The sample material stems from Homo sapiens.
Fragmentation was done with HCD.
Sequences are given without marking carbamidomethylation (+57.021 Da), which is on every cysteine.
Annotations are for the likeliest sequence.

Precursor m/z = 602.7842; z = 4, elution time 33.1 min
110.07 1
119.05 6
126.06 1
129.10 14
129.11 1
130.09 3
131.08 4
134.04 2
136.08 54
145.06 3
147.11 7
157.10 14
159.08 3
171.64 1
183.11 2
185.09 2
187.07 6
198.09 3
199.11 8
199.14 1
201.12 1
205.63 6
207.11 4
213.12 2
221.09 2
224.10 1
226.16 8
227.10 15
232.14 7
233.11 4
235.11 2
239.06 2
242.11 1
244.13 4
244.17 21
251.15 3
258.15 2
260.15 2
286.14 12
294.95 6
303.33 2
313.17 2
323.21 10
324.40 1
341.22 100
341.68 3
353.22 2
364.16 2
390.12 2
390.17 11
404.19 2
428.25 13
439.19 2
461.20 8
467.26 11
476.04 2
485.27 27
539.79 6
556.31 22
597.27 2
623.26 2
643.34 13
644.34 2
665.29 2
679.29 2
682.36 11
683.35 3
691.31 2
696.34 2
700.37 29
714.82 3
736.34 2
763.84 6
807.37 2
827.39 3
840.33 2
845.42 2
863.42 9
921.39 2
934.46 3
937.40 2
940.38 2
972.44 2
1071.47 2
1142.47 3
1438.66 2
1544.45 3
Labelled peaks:
mz,ion
147.11,y1
244.17,y2
341.22,y3
428.25,y4
485.27,y5
556.31,y6
643.34,y7
700.37,y8
863.42,y9
934.46,y10
187.07,b2
286.14,b3
129.10,y1-H2O
130.09,y1-NH3
226.16,y2-H2O
323.21,y3-H2O
205.63,y4-H2O(2+)
467.26,y5-H2O
313.17,y7-H2O(2+)
682.36,y8-H2O
341.68,y8-H2O(2+)
845.42,y9-H2O
159.08,a2
258.15,a3
145.06,int(GS)
157.10,int(SP-CO)
185.09,int(SP)
199.11,int(PE-CO)
207.11,int(YA-CO)
221.09,int(YG)
224.10,int(GSP-H2O)
227.10,int(PE)
235.11,int(YA)
242.11,int(GSP)
251.15,int(HI)
390.17,int(PEY)
461.20,int(PEYA)
110.07,immonium H
136.08,immonium Y
ID: GEVCHITCKPEYAYGSAGSPPK (secure)
Formula: C104H158N28O34S2
Matched intensity: 79%
Cleavages seen: 12 of 21
Source protein: Peptidyl-prolyl cis-trans isomerase FKBP4 (FKBP4, Q02790)
Protein positions: 100-121
Taxon: Homo sapiens
Neutral mass: 2407.108 Da
Order not fixed by the main ion series: G1-E2, C4-Y12